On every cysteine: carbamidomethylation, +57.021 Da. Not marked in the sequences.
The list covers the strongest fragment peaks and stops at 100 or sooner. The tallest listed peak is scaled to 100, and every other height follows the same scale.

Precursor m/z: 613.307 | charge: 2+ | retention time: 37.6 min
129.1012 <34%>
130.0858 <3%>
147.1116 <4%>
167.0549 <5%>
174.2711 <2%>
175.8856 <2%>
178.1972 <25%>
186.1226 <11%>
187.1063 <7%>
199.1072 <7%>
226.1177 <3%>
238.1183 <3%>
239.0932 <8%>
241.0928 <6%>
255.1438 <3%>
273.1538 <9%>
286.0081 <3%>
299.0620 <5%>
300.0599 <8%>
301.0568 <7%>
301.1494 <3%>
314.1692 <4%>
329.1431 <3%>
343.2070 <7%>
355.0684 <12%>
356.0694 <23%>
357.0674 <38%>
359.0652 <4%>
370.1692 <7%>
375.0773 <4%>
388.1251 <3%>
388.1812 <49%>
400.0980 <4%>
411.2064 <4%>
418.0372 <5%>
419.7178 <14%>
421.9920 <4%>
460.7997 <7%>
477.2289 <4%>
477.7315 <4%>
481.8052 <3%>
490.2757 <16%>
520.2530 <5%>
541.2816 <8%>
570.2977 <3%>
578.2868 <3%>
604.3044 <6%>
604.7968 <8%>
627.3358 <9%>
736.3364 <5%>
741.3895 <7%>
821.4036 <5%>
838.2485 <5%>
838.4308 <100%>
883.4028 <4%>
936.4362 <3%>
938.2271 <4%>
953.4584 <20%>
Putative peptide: SGKDPNHFRPA
Confidence: firm
PTMs: none
Taxon: Homo sapiens
Specificity: one end was not made by the enzyme
Order taken from the database: S1-G2, P10-A11
Ions assigned: y7+ (838.4308), b4+ (388.1812), y8+ (953.4584), y4+ (490.2757), y7++ (419.7178), internal-GK (186.1226), y5+ (627.3358), b3+ (273.1538), y9++ (541.2816), precursor-NH3++ (604.7968), y3+ (343.2070), y2+ (187.1063), y6+ (741.3895), b4-H2O+ (370.1692), precursor-H2O++ (604.3044), b9++ (520.2530), y7-NH3+ (821.4036), b7+ (736.3364), y7-NH3++ (411.2064), b8+ (883.4028), y8++ iso1 (477.7315), y8++ (477.2289), y5++ (314.1692), y8-NH3+ (936.4362), internal-GKD (301.1494), b3-H2O+ (255.1438)

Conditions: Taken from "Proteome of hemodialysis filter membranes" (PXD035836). Organism(s): Homo sapiens. The sample: material: hemodialysis membrane eluate; clinical group: end stage renal disease; treatment: hemodialysis; extract: chaotropic buffer elution; method: Orbitrap Fusion Lumos. The enzyme used for digestion was trypsin. Fragmentation type: HCD.